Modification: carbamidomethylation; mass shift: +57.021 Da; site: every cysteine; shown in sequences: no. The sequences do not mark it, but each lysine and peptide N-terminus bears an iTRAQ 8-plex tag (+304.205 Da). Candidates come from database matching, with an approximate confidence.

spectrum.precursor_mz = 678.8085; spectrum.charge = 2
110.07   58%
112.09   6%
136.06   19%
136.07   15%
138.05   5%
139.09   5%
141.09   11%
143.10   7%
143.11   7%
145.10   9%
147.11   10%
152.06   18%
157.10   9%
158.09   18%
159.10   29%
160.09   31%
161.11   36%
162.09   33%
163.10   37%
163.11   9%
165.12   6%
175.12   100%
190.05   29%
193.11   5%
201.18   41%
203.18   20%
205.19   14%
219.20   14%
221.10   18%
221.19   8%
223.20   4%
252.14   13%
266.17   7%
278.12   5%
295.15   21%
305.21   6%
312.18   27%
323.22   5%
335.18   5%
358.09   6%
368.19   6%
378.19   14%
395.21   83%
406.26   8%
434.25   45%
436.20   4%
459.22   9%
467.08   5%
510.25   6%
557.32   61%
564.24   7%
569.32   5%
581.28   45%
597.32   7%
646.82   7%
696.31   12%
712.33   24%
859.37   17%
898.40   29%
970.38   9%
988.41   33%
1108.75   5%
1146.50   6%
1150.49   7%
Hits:
  EYDADM(ox)HR - secure
PTMs: oxidation on M6; Formula: C49[13C]7H85N16[15N]O20S; Calculated monoisotopic mass: 1355.6083 Da; Error: -4.3 ppm; Matched intensity: 44%; Backbone bonds with an ion: 6 of 7; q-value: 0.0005; Source protein: Large ribosomal subunit protein uL18 C-terminal eukaryotes domain-containing protein (PTTT1_LOCUS2792, A0A8J9RYD6); Protein positions: 197-204; Protein's organism: Phaeodactylum tricornutum; Neutral mass: 1355.602 Da; Order not shown by the fragments: A4-D5
Fragment matches:
- 175.12: y1
- 312.18: y2
- 459.22: y3
- 434.25: b1
- 597.32: b2
- 712.33: b3
- 898.40: b5
- 158.09: y1-NH3
- 295.15: y2-NH3
- 395.21: y3-CH4SO
- 581.28: y5-CH4SO
- 859.37: y7-CH4SO
- 406.26: a1
- 569.32: a2
- 110.07: imm. H
- 112.09: imm. R-NH3
- 136.07: imm. Y

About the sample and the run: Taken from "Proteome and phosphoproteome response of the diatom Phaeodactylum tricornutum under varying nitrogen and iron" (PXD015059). Origin (species): Phaeodactylum tricornutum. Conditions of this sample: material: cells. The digest was prepared with trypsin. Acquisition instrument: LTQ Orbitrap Velos.